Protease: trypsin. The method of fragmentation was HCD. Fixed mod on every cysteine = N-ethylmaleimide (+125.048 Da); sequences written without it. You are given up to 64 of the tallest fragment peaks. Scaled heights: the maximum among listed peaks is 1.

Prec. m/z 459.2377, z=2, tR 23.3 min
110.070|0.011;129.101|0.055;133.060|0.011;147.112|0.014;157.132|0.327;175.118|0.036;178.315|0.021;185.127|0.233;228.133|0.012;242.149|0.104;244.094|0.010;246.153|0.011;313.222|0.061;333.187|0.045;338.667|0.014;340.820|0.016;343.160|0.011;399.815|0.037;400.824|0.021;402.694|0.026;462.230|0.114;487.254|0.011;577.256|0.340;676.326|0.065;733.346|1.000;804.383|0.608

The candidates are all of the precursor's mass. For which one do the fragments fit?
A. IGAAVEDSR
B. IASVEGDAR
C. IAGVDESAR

C fits best.

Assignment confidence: 99%
Peak identities: y7 = 733.346 | y8 = 804.383 | y5 = 577.256 | a2 = 157.132 | b2 = 185.127 | y4 = 462.230 | b3 = 242.149 | y6 = 676.326 | y3 = 333.187 | y1 = 175.118 | y8++ = 402.694 | y6++ = 338.667 | internal-AGV = 228.133 | y2 = 246.153 | internal-AGVD = 343.160